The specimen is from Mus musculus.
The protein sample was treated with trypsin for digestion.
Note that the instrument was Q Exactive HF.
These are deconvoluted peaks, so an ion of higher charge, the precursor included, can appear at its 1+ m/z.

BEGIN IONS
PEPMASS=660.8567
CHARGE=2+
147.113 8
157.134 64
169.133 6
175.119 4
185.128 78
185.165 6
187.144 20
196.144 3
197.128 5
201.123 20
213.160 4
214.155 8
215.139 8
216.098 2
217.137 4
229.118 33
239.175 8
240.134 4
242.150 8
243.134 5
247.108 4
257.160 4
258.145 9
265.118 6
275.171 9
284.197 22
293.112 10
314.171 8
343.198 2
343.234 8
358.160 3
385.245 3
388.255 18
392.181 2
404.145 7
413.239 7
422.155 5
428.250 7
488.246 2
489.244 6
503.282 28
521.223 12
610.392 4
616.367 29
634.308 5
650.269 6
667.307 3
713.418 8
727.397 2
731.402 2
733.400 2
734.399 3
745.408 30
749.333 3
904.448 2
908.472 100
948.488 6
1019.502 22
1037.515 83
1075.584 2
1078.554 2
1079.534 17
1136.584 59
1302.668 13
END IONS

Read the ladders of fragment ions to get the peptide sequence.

The precursor at m/z 660.8567, charge 2+, has a neutral mass of 1319.699 Da.

The y-ion series, read from the C-terminus, with a start of 19.018 (water plus a proton):
y1 147.113: +128.095 = K
y2 275.171: +128.058 = Q
y3 388.255: +113.084 = L/I
y4 503.282: +115.027 = D
y5 616.367: +113.085 = L/I
y6 745.408: +129.041 = E
y7 908.472: +163.064 = Y
y8 1037.515: +129.043 = E
y9 1136.584: +99.069 = V
Remaining mass between the last y ion and MH+: 184.12 = a gap that fits A + L/I (order open)

The b series goes from the N-terminus, and its starting value is a proton (1.007):
b2 185.128: +184.121 = a gap that fits A + L/I (order open)
b3 284.197: +99.069 = V
b4 413.239: +129.042 = E

Together the steps give {184.121}VEYELDLQK, with each open stretch written as its mass. Mass does not tell L from I, so L stands for either.

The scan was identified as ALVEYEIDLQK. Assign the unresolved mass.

- AL: calculated 184.121, observed 184.121
Whole peptide: calculated 1319.697 Da, measured 1319.699.

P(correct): 0.99
Ion assignments:
mz,ion
147.113,y1
157.134,a2
185.128,b2
185.165,internal LV-CO
201.123,internal VE-CO
213.160,internal LV
214.155,internal LQ-CO
215.139,internal EI-CO
229.118,internal VE
242.150,internal LQ
243.134,internal EI
257.160,y2-H2O
258.145,y2-NH3
265.118,internal EY-CO
275.171,y2
284.197,b3
293.112,internal EY
358.160,internal EID
385.245,a4
388.255,y3
392.181,internal VEY
404.145,internal EYE-H2O
413.239,b4
422.155,internal EYE
503.282,y4
521.223,internal VEYE
616.367,y5
727.397,y6-H2O
745.408,y6
908.472,y7
1019.502,y8-H2O
1037.515,y8
1136.584,y9